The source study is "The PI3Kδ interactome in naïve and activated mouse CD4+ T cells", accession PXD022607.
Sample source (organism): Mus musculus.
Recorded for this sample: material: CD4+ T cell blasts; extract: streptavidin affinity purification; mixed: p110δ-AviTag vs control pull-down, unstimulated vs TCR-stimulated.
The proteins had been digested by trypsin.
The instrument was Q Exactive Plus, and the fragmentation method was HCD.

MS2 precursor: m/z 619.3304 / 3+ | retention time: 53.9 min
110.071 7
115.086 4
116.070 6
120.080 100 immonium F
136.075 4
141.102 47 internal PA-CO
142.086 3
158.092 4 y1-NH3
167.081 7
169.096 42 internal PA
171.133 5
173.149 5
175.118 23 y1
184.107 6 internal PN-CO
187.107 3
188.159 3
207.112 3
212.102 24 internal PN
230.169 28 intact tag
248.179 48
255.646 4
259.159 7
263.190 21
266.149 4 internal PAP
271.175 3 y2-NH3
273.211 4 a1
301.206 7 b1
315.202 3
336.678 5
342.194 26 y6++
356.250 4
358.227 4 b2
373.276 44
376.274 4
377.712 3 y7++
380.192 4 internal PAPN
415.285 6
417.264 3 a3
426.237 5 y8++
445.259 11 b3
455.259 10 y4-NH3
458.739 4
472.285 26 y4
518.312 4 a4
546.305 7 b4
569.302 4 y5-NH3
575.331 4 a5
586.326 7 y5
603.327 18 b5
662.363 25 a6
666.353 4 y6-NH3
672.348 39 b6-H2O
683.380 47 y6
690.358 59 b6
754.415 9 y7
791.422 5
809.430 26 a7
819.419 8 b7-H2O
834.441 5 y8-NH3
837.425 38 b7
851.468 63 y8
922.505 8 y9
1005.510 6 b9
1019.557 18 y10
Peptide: [TMT6plex]-AGSTGSFPAPAPNPSLR
Certainty: 99%
Could also be: n/a
Modifications: a TMT 6/10/11-plex tag on the N-terminus; Formula: C79[13C]4H131N22[15N]O25; Calculated mass: 1854.9791 Da; Precursor mass error: -5.2 ppm; Backbone bonds with an ion: 14 of 16; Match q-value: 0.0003; Protein match: SURP and G-patch domain-containing protein 1 (Sugp1, Q8CH02); Residues: 317-333; Taxon: Mus musculus; Measured neutral mass: 1854.969 Da; Order taken from the database: P14-L16